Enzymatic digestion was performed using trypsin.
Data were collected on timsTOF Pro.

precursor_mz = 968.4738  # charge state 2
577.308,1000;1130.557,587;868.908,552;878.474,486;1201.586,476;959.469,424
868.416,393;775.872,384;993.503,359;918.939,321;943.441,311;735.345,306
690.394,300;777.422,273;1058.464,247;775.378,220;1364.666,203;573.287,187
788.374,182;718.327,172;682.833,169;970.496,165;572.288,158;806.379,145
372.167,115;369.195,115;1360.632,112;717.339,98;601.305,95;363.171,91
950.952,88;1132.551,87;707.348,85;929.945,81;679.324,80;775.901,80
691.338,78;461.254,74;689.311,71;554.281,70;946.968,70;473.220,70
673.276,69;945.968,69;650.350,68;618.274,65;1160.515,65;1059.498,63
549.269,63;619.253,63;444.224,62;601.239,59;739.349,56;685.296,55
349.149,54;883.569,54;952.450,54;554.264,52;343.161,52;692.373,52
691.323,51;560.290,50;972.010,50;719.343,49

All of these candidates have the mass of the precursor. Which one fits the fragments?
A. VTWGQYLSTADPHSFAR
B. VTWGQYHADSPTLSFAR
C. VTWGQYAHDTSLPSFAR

The answer is C.

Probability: 99%
What each peak is:
349.149	int. GQY
369.195	b3-H2O
372.167	int. WGQ
444.224	b4
554.264	b5-H2O
560.290	y5-NH3
572.288	b5
577.308	y5
601.305	y11++
682.833	y12++
690.394	y6
707.348	a6
717.339	b6-H2O
718.327	b6-NH3
735.345	b6
775.378	y14++
777.422	y7
788.374	b7-H2O
806.379	b7
868.416	y15++
878.474	y8
918.939	y16++
943.441	b8
959.469	prec-H2O++
993.503	y9
1058.464	b9
1130.557	y10
1201.586	y11
1364.666	y12